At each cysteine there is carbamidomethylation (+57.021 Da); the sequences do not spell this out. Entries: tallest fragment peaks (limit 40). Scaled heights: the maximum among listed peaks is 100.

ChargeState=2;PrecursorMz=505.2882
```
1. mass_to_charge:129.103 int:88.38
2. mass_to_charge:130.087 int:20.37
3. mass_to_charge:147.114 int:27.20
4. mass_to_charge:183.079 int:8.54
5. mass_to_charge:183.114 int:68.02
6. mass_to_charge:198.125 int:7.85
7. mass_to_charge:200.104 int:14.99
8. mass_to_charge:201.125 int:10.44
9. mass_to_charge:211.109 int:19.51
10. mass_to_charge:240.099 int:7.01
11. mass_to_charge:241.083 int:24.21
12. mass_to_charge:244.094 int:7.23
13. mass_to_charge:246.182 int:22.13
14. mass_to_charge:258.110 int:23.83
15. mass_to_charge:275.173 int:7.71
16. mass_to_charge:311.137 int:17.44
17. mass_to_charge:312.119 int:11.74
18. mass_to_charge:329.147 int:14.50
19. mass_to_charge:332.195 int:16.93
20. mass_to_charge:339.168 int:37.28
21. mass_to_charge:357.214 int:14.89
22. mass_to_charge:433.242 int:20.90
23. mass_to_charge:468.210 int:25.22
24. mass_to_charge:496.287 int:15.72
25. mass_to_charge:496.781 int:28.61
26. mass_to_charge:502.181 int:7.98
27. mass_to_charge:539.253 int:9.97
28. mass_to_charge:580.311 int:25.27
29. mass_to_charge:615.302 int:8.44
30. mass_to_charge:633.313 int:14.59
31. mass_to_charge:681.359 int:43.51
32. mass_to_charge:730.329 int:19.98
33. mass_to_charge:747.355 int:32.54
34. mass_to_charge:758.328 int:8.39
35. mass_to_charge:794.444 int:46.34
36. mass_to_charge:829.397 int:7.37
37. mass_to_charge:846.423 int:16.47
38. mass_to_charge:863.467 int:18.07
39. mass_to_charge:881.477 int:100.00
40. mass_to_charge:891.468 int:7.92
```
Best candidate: KSLTFTGGAK
Est. probability: 0.99
PTMs: none | Theoretical neutral mass: 1008.5604 Da | Error: +1.4 ppm | Matched intensity: 51% | Taxon: Homo sapiens | Order not fixed by the main ion series: G8-A9
Fragment assignments:
129.103 → y1-H2O
130.087 → y1-NH3
147.114 → y1
198.125 → b2-H2O
201.125 → y2-NH3
275.173 → y3
332.195 → y4
433.242 → y5
496.287 → precursor-H2O^2+
496.781 → precursor-NH3^2+
580.311 → y6
681.359 → y7
794.444 → y8
863.467 → b9
881.477 → y9

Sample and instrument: The sample is from Homo sapiens. Proteolysis: trypsin. Fragmentation: HCD.